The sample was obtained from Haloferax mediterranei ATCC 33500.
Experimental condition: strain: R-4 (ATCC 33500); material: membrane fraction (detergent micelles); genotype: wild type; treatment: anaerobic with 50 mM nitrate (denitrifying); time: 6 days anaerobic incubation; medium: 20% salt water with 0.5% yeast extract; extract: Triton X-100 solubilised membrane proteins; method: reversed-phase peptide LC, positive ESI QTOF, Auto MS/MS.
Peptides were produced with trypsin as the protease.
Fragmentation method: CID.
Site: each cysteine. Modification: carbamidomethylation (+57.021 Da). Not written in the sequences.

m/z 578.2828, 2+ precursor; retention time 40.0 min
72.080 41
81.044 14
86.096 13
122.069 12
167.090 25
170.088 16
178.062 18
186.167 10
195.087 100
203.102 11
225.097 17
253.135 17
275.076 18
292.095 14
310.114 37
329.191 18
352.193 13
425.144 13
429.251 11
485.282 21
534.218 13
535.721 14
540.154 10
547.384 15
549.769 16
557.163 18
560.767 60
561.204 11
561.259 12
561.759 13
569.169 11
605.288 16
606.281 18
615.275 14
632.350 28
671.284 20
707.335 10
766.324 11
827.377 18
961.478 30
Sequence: GHDDVFGVGPR
Match confidence: very strong
Mods: none
Formula: C50H74N16O16
Precursor mass error: +3.6 ppm
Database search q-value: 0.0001
Observed mass: 1154.551 Da
Assignments: 329.191 [y3 +GPR] | 485.282 [y5 +GV] | 632.350 [y6 +F] | 961.478 [y9 +DDV] | 549.769 [y10^2 +H] | 195.087 [b2 +GH] | 310.114 [b3 +D] | 425.144 [b4 +D] | 671.284 [b6 +VF] | 827.377 [b8 +GV] | 167.090 [a2] | 72.080 [immonium V]